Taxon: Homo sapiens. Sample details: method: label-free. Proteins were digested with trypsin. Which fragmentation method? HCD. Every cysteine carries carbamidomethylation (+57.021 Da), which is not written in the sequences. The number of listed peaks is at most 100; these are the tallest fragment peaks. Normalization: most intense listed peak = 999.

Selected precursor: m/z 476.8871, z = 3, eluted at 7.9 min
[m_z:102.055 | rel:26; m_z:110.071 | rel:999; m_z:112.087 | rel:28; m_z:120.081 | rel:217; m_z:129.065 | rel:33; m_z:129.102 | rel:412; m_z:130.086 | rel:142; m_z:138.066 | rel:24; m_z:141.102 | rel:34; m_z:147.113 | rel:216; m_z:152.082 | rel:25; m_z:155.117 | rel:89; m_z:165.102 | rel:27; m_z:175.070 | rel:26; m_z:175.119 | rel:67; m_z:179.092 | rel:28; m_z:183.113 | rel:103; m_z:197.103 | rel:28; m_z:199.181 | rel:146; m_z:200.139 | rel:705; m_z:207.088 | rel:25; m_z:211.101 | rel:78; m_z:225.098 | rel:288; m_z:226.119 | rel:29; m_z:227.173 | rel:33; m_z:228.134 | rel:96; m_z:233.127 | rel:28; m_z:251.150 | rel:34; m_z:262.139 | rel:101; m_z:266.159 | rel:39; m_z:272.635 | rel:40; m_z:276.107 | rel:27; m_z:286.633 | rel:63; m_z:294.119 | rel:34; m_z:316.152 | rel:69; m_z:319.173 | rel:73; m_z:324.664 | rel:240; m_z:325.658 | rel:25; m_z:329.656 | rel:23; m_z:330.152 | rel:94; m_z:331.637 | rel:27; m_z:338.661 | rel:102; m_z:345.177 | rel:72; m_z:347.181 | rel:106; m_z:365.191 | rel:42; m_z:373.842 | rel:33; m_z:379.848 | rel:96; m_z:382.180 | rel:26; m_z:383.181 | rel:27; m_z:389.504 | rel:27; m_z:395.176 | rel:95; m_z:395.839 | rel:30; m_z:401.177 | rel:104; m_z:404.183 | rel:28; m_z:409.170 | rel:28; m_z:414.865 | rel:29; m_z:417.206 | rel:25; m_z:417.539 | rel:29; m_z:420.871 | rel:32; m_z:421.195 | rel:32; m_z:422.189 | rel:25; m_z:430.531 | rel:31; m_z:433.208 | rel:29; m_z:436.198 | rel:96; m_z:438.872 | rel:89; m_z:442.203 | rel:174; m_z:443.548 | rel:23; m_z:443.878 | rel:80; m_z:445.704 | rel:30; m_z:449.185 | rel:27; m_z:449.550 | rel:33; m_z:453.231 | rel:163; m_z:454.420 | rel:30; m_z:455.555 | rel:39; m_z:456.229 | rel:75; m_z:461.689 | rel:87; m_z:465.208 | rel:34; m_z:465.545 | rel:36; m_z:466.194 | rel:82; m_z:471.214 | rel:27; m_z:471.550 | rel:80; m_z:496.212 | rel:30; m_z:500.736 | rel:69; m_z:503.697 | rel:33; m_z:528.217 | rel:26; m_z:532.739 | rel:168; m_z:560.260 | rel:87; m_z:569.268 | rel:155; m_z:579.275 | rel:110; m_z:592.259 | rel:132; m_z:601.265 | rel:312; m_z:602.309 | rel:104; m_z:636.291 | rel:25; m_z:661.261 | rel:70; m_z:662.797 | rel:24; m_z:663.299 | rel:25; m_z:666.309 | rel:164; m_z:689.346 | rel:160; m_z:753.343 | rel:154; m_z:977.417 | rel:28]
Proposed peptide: NLHSSHSSGLM(ox)DK
Match confidence: very strong, 99%
Modified residues: oxidation on M11
Elemental formula: C57H93N19O22S
Monoisotopic mass: 1427.6463 Da
Precursor error: -4.8 ppm
Share of listed intensity explained: 60%
Bond coverage: 10 of 12
Source protein: Kinesin-like protein KIF14 (KIF14, Q15058)
Residues the ladder does not order: G9-L10
Annotated peaks: {"immonium H": 110.071, "y(1)-H2O": 129.102, "y(1)-NH3": 130.086, "y(1)": 147.113, "internal-SS": 175.070, "internal-HS-CO": 197.103, "a(2)": 200.139, "internal-HS-H2O": 207.088, "internal-HS": 225.098, "b(2)": 228.134, "internal-LH": 251.150, "y(2)": 262.139, "b(6)-H2O(2+)": 329.656, "b(6)-NH3(2+)": 330.152, "b(6)(2+)": 338.661, "y(3)-CH4SO": 345.177, "b(3)-H2O": 347.181, "b(3)": 365.191, "b(7)(2+)": 382.180, "y(11)(3+)": 401.177, "y(3)": 409.170, "y(12)(3+)": 438.872, "y(8)(2+)": 445.704, "internal-HSSH": 449.185, "p-CH4SO(3+)": 455.555, "p-NH3(3+)": 471.214, "y(10)-CH4SO(2+)": 500.736, "y(10)(2+)": 532.739, "y(11)-CH4SO(2+)": 569.268, "y(5)": 579.275, "y(11)-H2O(2+)": 592.259, "y(11)(2+)": 601.265, "y(6)-CH4SO": 602.309, "y(6)": 666.309, "y(7)-CH4SO": 689.346, "y(7)": 753.343}